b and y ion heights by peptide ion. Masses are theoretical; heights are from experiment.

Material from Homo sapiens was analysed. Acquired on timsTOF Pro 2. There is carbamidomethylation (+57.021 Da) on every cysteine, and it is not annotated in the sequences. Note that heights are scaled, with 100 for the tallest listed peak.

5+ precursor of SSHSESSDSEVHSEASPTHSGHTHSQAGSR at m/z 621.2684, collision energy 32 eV
371.683 100 y7²⁺
390.210 57 y4
399.162 34 b4
409.152 30 b8²⁺
422.207 58 y8²⁺
518.268 49 y5
519.247 50 y10²⁺
528.205 78 b5
605.300 62 y6
631.293 71 y12²⁺
681.817 25 y13²⁺
730.343 65 y14²⁺
742.359 30 y7
817.296 34 b8
843.407 69 y8
985.944 7 y19²⁺
1033.370 33 b10

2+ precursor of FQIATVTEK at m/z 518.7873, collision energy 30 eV
276.134 38 b2
276.155 21 y2
377.203 31 y3
389.218 10 b3
460.255 19 b4
476.271 44 y4
577.319 37 y5
648.356 62 y6
761.419 8 b7
761.440 100 y7
889.499 19 y8
890.462 4 b8

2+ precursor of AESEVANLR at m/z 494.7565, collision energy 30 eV
288.119 48 b3
402.246 12 y3
417.162 13 b4
473.283 35 y4
572.352 59 y5
587.267 13 b6
701.310 9 b7
701.394 19 y6
788.426 100 y7
917.469 20 y8

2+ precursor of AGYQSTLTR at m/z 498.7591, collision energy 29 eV
276.167 14 y2
292.129 12 b3
389.251 22 y3
420.188 17 b4
490.298 22 y4
507.220 13 b5
577.330 58 y5
705.389 100 y6
721.352 10 b7
868.452 26 y7
925.474 24 y8

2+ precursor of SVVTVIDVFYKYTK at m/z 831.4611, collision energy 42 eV
248.160 97 y2
286.176 80 b3
387.224 99 b4
411.224 60 y3
486.292 62 b5
539.319 26 y4
599.376 100 b6
702.382 19 y5
714.403 13 b7
813.472 52 b8
849.451 47 y6
948.519 63 y7
960.540 68 b9
1063.546 68 y8
1176.630 71 y9
1275.698 13 y10
1376.746 12 y11
1475.814 52 y12
1515.809 37 b13

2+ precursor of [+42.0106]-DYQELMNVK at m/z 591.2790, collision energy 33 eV
246.181 32 y2
321.108 44 b2
360.224 29 y3
449.167 32 b3
491.265 69 y4
578.209 28 b4
604.349 72 y5
691.293 31 b5
733.391 100 y6
861.450 50 y7
1035.445 6 b8

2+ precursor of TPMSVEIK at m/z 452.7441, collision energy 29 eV
260.197 45 y2
389.239 24 y3
417.180 31 b4
488.308 28 y4
516.249 31 b5
575.340 75 y5
645.291 39 b6
706.380 100 y6
803.433 21 y7

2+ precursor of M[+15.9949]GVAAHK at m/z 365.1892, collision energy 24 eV
284.172 98 y2
304.133 81 b3
355.209 73 y3
375.170 55 b4
426.246 100 y4
525.314 81 y5
582.336 67 y6

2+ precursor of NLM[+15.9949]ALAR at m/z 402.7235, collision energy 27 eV
246.156 80 y2
359.240 90 y3
375.170 55 b3
430.277 100 y4
446.207 73 b4
559.291 40 b5
577.313 60 y5
690.397 42 y6

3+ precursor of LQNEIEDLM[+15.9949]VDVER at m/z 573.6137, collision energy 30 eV
304.162 47 y2
403.230 35 y3
485.235 47 b4
518.257 100 y4
617.325 34 y5
727.362 50 b6
764.361 45 y6
842.389 89 b7
955.473 27 b8
992.472 27 y8
1102.509 20 b9
1121.514 31 y9